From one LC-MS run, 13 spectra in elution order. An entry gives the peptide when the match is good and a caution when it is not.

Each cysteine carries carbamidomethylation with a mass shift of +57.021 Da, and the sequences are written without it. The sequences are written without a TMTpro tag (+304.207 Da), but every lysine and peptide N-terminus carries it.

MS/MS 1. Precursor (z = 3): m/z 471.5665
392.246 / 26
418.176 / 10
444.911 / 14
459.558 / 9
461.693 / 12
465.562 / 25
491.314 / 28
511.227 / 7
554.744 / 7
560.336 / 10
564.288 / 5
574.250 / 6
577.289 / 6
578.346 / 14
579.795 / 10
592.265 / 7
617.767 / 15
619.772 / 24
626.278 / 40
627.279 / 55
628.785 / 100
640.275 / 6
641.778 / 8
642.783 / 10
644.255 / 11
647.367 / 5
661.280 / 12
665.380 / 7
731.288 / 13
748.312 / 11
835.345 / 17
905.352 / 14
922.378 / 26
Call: SVSSSSY[Phospho]RR
Probability correct: 99%
Competing matches: none in contention
Interpreted peaks:
b1	392.25
y6 2+	418.18
y7 2+	461.69
parent-H2O 3+	465.56
b2	491.31
y8 2+	511.23
b3-H2O	560.34
y3	574.25
b3	578.35
y4-NH3	644.26
b4-H2O	647.37
y4	661.28
b4	665.38
y5-NH3	731.29
y5	748.31
y6	835.35
y7-NH3	905.35
y7	922.38

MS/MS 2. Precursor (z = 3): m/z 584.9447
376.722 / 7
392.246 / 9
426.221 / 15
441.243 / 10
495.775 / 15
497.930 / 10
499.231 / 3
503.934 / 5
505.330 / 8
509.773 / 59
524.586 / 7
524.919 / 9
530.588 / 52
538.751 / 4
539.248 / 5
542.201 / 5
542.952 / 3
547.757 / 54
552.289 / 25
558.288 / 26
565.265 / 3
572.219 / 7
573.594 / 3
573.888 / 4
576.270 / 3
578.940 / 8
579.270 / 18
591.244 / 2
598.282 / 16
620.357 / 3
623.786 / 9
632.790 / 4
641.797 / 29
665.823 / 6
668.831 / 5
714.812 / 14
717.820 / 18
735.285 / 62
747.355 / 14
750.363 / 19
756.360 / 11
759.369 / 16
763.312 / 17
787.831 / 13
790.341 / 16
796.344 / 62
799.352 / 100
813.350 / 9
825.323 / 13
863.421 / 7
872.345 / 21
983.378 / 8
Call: GAYREHPYGRY[Phospho]
Probability correct: 75%
Competing matches: GAYREHPY[Phospho]GRY (confidence 15%)
Interpreted peaks, taking the likeliest candidate:
b4 2+	376.72
b5 2+	441.24
b6 2+	509.77
parent-H3PO4 3+	552.29
parent-H2O 3+	578.94
parent-NH3 3+	579.27
y5	735.29
y6	872.35
y7-H2O	983.38

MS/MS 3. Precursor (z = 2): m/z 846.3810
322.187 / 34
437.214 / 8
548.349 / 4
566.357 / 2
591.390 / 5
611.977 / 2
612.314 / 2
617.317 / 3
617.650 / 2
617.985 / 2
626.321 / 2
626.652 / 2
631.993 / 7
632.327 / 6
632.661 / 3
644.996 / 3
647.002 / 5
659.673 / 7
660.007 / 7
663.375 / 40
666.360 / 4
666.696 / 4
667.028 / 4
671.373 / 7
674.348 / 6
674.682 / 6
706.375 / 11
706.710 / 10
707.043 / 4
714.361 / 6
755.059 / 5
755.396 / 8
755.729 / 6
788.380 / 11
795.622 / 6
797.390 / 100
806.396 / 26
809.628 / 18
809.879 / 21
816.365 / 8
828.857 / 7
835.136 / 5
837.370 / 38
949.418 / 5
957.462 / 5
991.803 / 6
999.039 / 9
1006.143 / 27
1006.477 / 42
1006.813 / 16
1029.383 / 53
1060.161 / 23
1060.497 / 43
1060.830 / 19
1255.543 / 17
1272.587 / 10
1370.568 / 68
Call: SRDPHY[Phospho]DDFR
Probability correct: 90%
Competing matches: none in contention
Interpreted peaks:
y2	322.19
y3	437.21
b2	548.35
b3	663.38
parent-H3PO4 2+	797.39
parent-H2O 2+	837.37
y7	1029.38
b7	1255.54
b8	1370.57

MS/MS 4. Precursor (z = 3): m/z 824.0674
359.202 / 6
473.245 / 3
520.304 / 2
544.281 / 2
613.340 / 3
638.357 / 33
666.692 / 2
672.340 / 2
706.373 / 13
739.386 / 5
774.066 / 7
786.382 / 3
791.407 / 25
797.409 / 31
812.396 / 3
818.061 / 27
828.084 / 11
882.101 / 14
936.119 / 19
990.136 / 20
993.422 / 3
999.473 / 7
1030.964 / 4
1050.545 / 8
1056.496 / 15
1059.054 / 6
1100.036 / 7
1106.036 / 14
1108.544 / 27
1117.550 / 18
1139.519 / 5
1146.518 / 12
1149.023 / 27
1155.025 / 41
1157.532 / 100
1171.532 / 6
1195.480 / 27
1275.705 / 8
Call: SQTY[Phospho]ESDGKNQANPSR
Probability correct: 98%
Competing matches: none in contention
Interpreted peaks:
y3	359.20
y4	473.25
b2	520.30
y5	544.28
y9 2+	638.36
y6	672.34
y11 2+	739.39
y7	786.38
parent-H3PO4 3+	791.41
parent-H2O 3+	818.06
b5	993.42
b12 2+	999.47
y15-H2O 2+	1030.96
b13 2+	1056.50
b7	1195.48
y9	1275.71

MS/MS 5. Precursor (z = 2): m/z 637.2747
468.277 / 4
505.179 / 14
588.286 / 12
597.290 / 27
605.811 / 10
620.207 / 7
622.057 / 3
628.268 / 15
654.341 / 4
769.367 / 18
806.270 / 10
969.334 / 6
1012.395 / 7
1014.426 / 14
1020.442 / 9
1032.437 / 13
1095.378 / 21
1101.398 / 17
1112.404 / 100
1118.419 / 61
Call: YGEDY[Phospho]SR
Probability correct: 99%
Competing matches: none in contention
Interpreted peaks:
b1	468.28
y3	505.18
parent-H3PO4 2+	588.29
y4	620.21
parent-H2O 2+	628.27
b3	654.34
b4	769.37
y6	806.27
b5	1012.40

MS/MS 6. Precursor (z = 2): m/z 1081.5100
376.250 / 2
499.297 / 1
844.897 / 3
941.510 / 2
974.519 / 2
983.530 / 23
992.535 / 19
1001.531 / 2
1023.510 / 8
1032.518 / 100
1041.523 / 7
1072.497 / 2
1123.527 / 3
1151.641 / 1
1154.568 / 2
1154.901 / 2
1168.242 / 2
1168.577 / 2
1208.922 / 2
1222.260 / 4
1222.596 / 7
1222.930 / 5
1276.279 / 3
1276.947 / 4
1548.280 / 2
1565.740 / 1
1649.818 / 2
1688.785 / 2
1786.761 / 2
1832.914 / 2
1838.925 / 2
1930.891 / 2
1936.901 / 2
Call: APS[Phospho]RQDVY[Phospho]GPQPQVR
Probability correct: 60%
Competing matches: none in contention
Interpreted peaks:
b1	376.25
y4	499.30
y14-H3PO4 2+	844.90
b6-H3PO4	941.51
parent-H3PO4 2+	1032.52
parent-H2O 2+	1072.50
y9	1123.53
b11-H3PO4	1565.74
y14-H3PO4	1688.79
y14	1786.76

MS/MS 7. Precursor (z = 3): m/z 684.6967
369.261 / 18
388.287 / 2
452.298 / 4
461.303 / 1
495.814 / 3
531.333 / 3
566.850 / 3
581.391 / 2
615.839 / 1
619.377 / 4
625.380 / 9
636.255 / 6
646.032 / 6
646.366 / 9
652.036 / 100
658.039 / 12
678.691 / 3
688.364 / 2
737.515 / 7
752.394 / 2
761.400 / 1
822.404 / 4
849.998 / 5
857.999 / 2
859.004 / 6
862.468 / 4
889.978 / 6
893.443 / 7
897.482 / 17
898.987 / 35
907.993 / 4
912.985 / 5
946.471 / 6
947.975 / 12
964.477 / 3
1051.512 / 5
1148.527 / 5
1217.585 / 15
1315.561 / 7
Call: KPS[Phospho]SAAY[Phospho]QK
Probability correct: 95%
Competing matches: KPSS[Phospho]AAY[Phospho]QK (confidence 5%)
Interpreted peaks, taking the likeliest candidate:
b1 2+	369.26
b3-H3PO4 2+	452.30
b4-H3PO4 2+	495.81
b5-H3PO4 2+	531.33
b6-H3PO4 2+	566.85
b6 2+	615.84
parent-H3PO4 3+	652.04
parent-H2O 3+	678.69
b7-H3PO4 2+	688.36
b1	737.52
b8-H3PO4 2+	752.39
y3	822.40
y4	893.44
y5	964.48
y6	1051.51
y8-H3PO4	1217.59
y8	1315.56

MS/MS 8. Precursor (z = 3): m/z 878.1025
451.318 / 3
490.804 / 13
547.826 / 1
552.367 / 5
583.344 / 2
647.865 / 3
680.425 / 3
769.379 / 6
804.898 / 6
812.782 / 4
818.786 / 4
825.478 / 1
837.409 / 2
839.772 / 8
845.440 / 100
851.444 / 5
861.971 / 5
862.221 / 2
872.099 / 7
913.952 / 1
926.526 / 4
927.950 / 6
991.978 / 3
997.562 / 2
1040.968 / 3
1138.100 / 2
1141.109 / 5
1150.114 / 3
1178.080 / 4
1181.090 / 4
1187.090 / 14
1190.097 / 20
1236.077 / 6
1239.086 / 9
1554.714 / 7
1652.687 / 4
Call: GKADGGAEY[Phospho]AT[Phospho]YQTK
Probability correct: 99%
Competing matches: none in contention
Interpreted peaks:
y1	451.32
b4 2+	490.80
b6 2+	547.83
y2	552.37
b7 2+	583.34
b8 2+	647.87
y3	680.43
b9 2+	769.38
b10 2+	804.90
y4-H2O	825.48
parent-H3PO4 3+	845.44
parent-H2O 3+	872.10
y5-H3PO4	926.53
b12-H3PO4 2+	927.95
b13-H3PO4 2+	991.98
y6-H3PO4	997.56
b13 2+	1040.97
y11-H3PO4	1554.71
y11	1652.69

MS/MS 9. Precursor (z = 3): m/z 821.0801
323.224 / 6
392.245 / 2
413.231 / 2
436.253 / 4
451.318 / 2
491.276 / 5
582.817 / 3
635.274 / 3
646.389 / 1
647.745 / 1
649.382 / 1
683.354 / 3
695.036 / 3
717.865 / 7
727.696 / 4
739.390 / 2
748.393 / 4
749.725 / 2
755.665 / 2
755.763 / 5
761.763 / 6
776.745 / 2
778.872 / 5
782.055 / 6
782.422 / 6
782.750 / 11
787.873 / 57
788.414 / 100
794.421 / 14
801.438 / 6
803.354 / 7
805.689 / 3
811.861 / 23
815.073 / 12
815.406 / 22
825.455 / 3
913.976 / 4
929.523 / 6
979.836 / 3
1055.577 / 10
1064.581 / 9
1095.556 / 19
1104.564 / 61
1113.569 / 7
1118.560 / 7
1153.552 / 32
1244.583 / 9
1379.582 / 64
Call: SY[Phospho]PKSNS[Phospho]SKEYV
Probability correct: 55%
Competing matches: SY[Phospho]PKS[Phospho]NSSKEYV (confidence 25%); SY[Phospho]PKSNSSKEY[Phospho]V (confidence 5%)
Interpreted peaks, taking the likeliest candidate:
b1	392.25
y4-NH3 2+	413.23
b4 2+	582.82
b2	635.27
int SKE	649.38
b6 2+	683.35
b7-H3PO4 2+	717.87
parent-H3PO4 3+	788.41
parent-H2O 3+	815.07
parent-NH3 3+	815.41
y10 2+	913.98
y5	929.52

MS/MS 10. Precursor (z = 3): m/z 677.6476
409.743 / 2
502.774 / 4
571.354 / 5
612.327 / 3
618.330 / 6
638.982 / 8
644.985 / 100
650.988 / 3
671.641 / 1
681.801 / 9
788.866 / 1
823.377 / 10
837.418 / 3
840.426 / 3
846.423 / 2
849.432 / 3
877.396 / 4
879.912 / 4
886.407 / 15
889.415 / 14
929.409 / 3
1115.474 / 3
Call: GGVGSRADY[Phospho]DTLS[Phospho]LR
Probability correct: 75%
Competing matches: GGVGSRADY[Phospho]DT[Phospho]LSLR (confidence 15%)
Interpreted peaks, taking the likeliest candidate:
b6 2+	409.74
b8 2+	502.77
y5-H3PO4	571.35
parent-H3PO4 3+	644.99
parent-H2O 3+	671.64
b10 2+	681.80
b12 2+	788.87
b13-H3PO4 2+	823.38
b14-H3PO4 2+	879.91
y7-H3PO4	929.41
y9-H3PO4	1115.47

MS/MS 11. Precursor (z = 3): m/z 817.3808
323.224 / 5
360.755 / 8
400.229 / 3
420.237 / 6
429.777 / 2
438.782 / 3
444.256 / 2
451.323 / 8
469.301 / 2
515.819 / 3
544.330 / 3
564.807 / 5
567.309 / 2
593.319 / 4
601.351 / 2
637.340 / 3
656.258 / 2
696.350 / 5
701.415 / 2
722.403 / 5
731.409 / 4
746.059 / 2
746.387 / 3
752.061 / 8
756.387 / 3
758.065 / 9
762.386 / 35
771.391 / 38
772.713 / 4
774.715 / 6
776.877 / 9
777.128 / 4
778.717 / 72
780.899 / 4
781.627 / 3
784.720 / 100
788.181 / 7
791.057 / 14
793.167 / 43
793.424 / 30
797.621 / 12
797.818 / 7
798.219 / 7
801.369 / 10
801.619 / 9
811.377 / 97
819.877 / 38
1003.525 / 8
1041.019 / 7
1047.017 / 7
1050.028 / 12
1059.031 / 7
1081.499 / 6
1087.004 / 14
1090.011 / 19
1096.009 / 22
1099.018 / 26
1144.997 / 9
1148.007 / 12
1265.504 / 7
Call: DFEDPY[Phospho]NGPGSS[Phospho]LRK
Probability correct: 85%
Competing matches: DFEDPY[Phospho]NGPGS[Phospho]SLRK (confidence 10%)
Interpreted peaks, taking the likeliest candidate:
y3 2+	360.76
b1	420.24
y5-H3PO4 2+	438.78
y4 2+	444.26
y1	451.32
y7-H3PO4 2+	515.82
y8-H3PO4 2+	544.33
y7 2+	564.81
b2	567.31
y8 2+	593.32
y9-H3PO4 2+	601.35
b3	696.35
y11-H3PO4 2+	771.39
parent-H3PO4 3+	784.72
b4	811.38
b7	1265.50

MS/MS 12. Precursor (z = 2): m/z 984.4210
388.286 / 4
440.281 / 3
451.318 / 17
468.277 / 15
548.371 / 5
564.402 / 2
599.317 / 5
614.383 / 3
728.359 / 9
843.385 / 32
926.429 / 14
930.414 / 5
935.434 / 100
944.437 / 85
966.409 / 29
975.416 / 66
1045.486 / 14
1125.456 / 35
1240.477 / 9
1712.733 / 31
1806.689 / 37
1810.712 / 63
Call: YMEDSTY[Phospho]Y[Phospho]K
Probability correct: 85%
Competing matches: YMEDST[Phospho]Y[Phospho]YK (confidence 10%)
Interpreted peaks, taking the likeliest candidate:
a1	440.28
y1	451.32
b1	468.28
b2	599.32
b3	728.36
b4	843.39
b5	930.41
parent-H3PO4 2+	935.43
parent-H2O 2+	975.42
y5	1125.46
y6	1240.48

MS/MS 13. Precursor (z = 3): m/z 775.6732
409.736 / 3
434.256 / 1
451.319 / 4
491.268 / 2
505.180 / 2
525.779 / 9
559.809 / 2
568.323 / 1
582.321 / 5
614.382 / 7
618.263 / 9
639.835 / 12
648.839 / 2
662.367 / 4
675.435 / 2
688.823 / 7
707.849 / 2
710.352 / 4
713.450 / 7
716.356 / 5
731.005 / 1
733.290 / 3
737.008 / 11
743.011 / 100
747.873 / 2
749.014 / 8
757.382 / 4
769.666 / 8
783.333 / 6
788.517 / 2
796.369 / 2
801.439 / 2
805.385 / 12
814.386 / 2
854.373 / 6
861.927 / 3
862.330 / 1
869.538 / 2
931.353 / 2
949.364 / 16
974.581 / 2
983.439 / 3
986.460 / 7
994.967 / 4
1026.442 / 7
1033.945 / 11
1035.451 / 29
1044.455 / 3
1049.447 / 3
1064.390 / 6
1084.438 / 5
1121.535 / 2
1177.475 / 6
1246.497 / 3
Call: ELDRYS[Phospho]LDSEDLY[Phospho]SR
Probability correct: 99%
Competing matches: none in contention
Interpreted peaks:
b4 2+	409.74
b1	434.26
b5 2+	491.27
y3	505.18
b6-H3PO4 2+	525.78
b7-H3PO4 2+	582.32
y4	618.26
b8-H3PO4 2+	639.84
b3	662.37
b8 2+	688.82
y5	733.29
parent-H3PO4 3+	743.01
b10-H3PO4 2+	747.87
parent-H2O 3+	769.67
y12-H3PO4 2+	783.33
b4-NH3	801.44
b11-H3PO4 2+	805.39
b11 2+	854.37
b12-H3PO4 2+	861.93
y6	862.33
y7-H2O	931.35
y7	949.36
b13-H3PO4 2+	983.44
y8	1064.39
y9	1177.48
y10-H3PO4	1246.50

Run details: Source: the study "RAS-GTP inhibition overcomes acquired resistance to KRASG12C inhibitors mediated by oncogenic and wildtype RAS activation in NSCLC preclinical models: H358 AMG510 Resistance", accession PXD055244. The biological material was derived from Homo sapiens. Sample details: strain: NCI-H358; material: cells; mixed: parental and AMG510-resistant cells, untreated or AMG510-treated, 3 replicates each. Enzymatic digestion was performed using trypsin. Acquisition instrument: Q Exactive.